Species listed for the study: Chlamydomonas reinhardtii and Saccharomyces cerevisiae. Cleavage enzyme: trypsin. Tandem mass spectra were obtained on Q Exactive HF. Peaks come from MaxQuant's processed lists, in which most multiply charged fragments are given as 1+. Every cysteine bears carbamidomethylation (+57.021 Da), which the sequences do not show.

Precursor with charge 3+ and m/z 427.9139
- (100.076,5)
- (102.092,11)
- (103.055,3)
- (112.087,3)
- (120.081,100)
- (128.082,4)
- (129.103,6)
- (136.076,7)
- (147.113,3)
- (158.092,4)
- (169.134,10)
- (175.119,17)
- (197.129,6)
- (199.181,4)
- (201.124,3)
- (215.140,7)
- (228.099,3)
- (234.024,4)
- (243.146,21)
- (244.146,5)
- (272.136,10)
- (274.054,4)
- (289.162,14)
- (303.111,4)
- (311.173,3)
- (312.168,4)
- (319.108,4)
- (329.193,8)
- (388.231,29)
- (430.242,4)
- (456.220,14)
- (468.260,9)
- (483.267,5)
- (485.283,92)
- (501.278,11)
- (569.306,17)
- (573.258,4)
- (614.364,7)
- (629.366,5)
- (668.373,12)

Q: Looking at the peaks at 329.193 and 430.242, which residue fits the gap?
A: Spacing 101.049 -> threonine (T), residue mass 101.048.

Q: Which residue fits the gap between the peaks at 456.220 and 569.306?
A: The gap equals 113.086 and corresponds to leucine or isoleucine (L/I), which has a residue mass of 113.084.

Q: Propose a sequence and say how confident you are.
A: SRPDIVIATPGR
Estimated confidence: 99%

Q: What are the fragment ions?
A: [(175.119, "y1 +R"), (329.193, "y3 +PG"), (430.242, "y4 +T"), (501.278, "y5 +A"), (614.364, "y6 +I"), (456.220, "b4"), (569.306, "b5 +I"), (668.373, "b6 +V"), (158.092, "y1-NH3"), (312.168, "y3-NH3"), (483.267, "y5-H2O"), (112.087, "imm. R-NH3")]

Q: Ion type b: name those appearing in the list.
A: b4, b5 and b6.

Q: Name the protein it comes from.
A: ATP-dependent RNA helicase DRS1 (DRS1, P32892, Saccharomyces cerevisiae), residues 352 to 363.

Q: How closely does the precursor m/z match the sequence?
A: Theory gives m/z 427.9140; the error is then -0.2 ppm.